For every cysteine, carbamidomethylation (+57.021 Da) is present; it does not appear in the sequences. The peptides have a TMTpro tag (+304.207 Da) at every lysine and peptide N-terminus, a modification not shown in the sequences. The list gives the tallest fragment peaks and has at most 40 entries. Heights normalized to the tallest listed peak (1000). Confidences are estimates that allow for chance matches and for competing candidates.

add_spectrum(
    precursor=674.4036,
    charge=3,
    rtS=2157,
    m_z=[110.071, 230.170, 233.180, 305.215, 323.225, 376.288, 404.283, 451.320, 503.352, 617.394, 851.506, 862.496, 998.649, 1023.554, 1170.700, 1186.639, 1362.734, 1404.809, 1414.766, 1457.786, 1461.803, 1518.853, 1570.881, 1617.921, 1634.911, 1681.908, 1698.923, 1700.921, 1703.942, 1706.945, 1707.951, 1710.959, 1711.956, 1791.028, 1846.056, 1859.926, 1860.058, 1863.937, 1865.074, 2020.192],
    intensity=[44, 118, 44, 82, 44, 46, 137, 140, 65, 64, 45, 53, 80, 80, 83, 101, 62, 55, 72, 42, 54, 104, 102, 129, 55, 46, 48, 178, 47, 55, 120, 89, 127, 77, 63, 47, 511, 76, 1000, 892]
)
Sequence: VVGGPHGDKDK
Match probability: 99%
Modifications: only the fixed ones
Calculated monoisotopic mass: 2020.1887 Da
Precursor error: +0.1 ppm
Share of listed intensity explained: 24%
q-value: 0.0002
Taxon: Rattus norvegicus
Neutral mass: 2020.189 Da
Order not fixed by the main ion series: P5-H6, G7-D8, K9-D10
Annotated peaks:
  110.071 imm H
  305.215 cleaved tag
  376.288 a1
  404.283 b1
  451.320 y1
  503.352 b2
  617.394 b4
  851.506 b6
  998.649 y3
  1023.554 b8
  1170.700 y5
  1404.809 y7
  1518.853 y9
  1570.881 b10
  1617.921 y10

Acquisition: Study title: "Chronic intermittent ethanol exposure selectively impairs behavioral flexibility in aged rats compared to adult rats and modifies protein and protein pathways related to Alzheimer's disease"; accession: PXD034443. Sampled organism(s): Rattus norvegicus. Sample conditions: material: hippocampus; time: young adult (8 weeks old at start); tmt mix: ethanol gavage and water gavage rats; fraction: 8. The digest was prepared with trypsin. The peptides were measured on Q Exactive HF.